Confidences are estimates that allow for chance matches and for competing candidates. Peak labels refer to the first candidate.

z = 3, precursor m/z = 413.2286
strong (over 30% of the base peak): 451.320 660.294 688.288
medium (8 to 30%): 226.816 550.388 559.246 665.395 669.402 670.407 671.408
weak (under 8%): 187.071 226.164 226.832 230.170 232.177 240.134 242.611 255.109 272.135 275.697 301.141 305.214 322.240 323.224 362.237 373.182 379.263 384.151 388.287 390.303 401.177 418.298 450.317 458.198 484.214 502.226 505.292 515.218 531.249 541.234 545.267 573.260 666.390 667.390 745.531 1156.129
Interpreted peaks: internal GE 187.071; y1++ 226.164; b4-H2O++ 242.611; b2-NH3 255.109; b2 272.135; y2++ 275.697; intact tag 305.214; a3 373.182; b3-NH3 384.151; b3 401.177; y1 451.320; b4-H2O 484.214; b4 502.226; a5 531.249; b5-H2O 541.234; y2 550.388; b5 559.246; a6 660.294; b6 688.288
Proposed peptide: DRETGEVK(tmtpro)
Reliability: 0.99
Modified residues: a TMTpro tag on K8 | Formula: C45[13C]7H89N13[15N]2O19 | Precursor error: +0.4 ppm | Cleavages seen: 6 of 7 | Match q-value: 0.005 | Precursor neutral mass: 1236.664 Da | Order not shown by the fragments: D1-R2

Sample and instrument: Digestion was done with trypsin. The peptides were measured on Orbitrap Fusion Lumos.